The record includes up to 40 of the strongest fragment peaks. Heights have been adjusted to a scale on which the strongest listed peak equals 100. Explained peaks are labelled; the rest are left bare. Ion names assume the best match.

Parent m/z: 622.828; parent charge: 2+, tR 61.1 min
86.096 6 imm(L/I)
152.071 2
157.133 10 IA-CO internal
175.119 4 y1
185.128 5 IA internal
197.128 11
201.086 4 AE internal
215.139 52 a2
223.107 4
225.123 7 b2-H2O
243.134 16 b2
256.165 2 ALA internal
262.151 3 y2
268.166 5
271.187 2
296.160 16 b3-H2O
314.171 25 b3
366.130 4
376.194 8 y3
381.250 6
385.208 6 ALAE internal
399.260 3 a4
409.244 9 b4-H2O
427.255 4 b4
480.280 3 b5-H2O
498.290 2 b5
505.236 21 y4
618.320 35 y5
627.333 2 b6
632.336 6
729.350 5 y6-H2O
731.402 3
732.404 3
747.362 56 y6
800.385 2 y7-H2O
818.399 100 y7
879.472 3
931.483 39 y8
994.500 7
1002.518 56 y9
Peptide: EIALAEIENSR (firm)
PTMs: none
Elemental formula: C52H89N15O20
Calculated mass: 1243.6408 Da
Cleavages seen: 9 of 10
Protein's organism: Pisum sativum
Observed mass: 1243.641 Da

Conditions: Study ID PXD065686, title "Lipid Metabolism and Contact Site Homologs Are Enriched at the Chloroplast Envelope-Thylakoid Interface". The sample comes from Lathyrus oleraceus. Experimental condition: material: chloroplast membrane fraction; extract: sucrose gradient membrane fraction, in-gel tryptic digest. The digestion used trypsin. The peptides were measured on Orbitrap Eclipse.